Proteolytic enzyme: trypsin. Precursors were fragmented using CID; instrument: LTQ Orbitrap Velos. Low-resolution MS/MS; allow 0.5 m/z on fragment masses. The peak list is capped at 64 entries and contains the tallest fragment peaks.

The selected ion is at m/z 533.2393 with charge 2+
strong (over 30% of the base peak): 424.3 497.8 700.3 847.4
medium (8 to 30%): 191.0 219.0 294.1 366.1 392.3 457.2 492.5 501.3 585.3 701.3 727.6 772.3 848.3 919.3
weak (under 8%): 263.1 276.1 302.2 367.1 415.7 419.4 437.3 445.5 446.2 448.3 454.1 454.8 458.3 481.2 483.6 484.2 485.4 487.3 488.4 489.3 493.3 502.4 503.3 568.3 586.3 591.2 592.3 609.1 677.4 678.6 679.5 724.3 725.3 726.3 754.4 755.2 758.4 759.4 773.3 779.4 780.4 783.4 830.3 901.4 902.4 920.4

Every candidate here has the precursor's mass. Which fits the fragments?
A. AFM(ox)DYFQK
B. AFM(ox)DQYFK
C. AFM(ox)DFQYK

B, peptide AFM(ox)DQYFK. Matches (b and y ions) = 9 for A, 13 for B and 9 for C.

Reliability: 0.99
Fragment annotation: 191.0 [a2]; 219.0 [b2]; 276.1 [y2-18]; 294.1 [y2]; 366.1 [b3]; 367.1 [b3 13C]; 424.3 [y6(2+)]; 457.2 [y3]; 458.3 [y3 13C]; 481.2 [b4]; 497.8 [y7(2+)]; 568.3 [y4-17]; 585.3 [y4]; 586.3 [y4 13C]; 591.2 [b5-18]; 609.1 [b5]; 700.3 [y5]; 701.3 [y5 13C]; 754.4 [b6-18]; 755.2 [b6-17]; 772.3 [b6]; 773.3 [b6 13C]; 830.3 [y6-17]; 847.4 [y6]; 848.3 [y6 13C]; 901.4 [b7-18]; 919.3 [b7]; 920.4 [b7 13C]